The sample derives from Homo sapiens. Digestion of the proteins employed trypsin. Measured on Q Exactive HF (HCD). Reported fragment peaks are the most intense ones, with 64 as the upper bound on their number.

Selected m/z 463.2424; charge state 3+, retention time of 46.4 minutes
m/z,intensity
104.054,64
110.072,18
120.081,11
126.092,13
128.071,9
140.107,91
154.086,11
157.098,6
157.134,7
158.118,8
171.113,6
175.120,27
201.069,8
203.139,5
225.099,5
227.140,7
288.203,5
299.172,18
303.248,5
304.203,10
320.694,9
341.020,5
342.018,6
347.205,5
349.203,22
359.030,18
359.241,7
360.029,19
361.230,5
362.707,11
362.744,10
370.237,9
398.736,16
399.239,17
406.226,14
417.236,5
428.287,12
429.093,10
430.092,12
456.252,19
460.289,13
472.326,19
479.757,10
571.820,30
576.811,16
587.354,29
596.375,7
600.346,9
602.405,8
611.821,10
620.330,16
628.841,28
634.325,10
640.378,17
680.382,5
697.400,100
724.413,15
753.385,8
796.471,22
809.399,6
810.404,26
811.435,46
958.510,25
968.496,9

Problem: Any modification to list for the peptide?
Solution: Yes, as follows: propionylation on K3 and propionylation on K9.

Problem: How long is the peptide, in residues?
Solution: The peptide has 10 residues.

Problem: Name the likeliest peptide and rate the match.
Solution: MNK[+56.0262]FSHDLK[+56.0262]R [90%]

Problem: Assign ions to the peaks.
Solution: 175.120 y1; 359.241 y2; 472.326 y3; 587.354 y4; 724.413 y5; 362.707 y5²⁺; 811.435 y6; 406.226 y6²⁺; 958.510 y7; 479.757 y7²⁺; 571.820 y8²⁺; 628.841 y9²⁺; 620.330 y9-NH3²⁺; 104.054 imm(M); 110.072 imm(H); 120.081 imm(F)

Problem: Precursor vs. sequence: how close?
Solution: We calculate m/z 463.2432, so the error is -1.8 ppm.

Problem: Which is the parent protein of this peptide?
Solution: DNA replication licensing factor MCM2 (MCM2, P49736), residues 888 to 897.